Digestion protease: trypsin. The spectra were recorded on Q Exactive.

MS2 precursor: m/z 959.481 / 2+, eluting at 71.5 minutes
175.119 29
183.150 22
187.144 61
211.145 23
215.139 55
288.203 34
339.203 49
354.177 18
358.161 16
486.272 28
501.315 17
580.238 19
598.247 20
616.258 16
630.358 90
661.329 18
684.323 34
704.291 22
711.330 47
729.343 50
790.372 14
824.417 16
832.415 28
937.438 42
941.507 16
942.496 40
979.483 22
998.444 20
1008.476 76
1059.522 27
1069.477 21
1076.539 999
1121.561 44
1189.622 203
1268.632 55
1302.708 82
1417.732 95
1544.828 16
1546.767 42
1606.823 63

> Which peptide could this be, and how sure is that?
GGGSLEDLLPFSDEQVVR
Assignment confidence: near certain

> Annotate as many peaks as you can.
175.119 -> y1, 183.150 -> int LP-CO, 211.145 -> int LP, 354.177 -> b5-H2O, 358.161 -> int LED, 501.315 -> y4, 598.247 -> b7-H2O, 616.258 -> b7, 630.358 -> y5, 704.291 -> int PFSDEQ, 711.330 -> b8-H2O, 729.343 -> b8, 824.417 -> b9-H2O, 832.415 -> y7, 979.483 -> y8, 1059.522 -> y9-NH3, 1076.539 -> y9, 1189.622 -> y10, 1302.708 -> y11, 1417.732 -> y12, 1546.767 -> y13

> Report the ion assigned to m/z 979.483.
m/z 979.483 = y8; the last 8 residues (FSDEQVVR), charge 1+.

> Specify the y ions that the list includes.
y1, y4, y5, y7, y8, y9, y10, y11, y12 and y13.

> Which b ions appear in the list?
b7 and b8.